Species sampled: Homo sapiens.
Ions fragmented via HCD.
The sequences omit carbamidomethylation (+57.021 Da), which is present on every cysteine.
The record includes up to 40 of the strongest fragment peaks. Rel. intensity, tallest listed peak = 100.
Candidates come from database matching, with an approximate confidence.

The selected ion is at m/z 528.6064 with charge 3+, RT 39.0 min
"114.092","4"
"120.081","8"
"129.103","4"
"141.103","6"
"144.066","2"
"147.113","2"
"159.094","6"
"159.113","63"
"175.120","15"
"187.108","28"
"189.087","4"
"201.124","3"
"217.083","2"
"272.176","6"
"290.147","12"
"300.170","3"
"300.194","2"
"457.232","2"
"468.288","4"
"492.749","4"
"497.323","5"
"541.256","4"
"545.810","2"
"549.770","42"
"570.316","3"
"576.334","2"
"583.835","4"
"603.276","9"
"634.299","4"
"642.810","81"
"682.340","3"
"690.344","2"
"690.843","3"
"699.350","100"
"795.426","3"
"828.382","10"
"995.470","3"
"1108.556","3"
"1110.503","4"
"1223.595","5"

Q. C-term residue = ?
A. Arginine, R.

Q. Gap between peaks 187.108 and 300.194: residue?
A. The two peaks differ by 113.086; this matches leucine or isoleucine (L/I), residue mass 113.084.

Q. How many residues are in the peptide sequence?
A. Residues: 13.

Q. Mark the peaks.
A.
ion	m/z
y11(2+)	699.350
y10(2+)	642.810
a2	159.113
y9(2+)	549.770
b2	187.108
y1	175.120
y2	290.147
y7	828.382
y5	603.276
Imm-W	159.094
internal LW-CO	272.176
y10-NH3(2+)	634.299
internal SE-CO	189.087
y8(2+)	492.749
y9-NH3(2+)	541.256
internal LWNR	570.316
y11-NH3(2+)	690.843
internal LW	300.170
internal WNR	457.232
internal SE	217.083
b3	300.194
y11-H2O(2+)	690.344

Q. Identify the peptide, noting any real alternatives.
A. SVLWNRPQPSEDR
Reliability: very strong, 99%
Alternatives: none

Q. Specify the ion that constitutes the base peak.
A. The ion observed at m/z 699.350 is y11(2+). It represents the last 11 residues (LWNRPQPSEDR), charge 2+.

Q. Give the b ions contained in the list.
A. b2 and b3.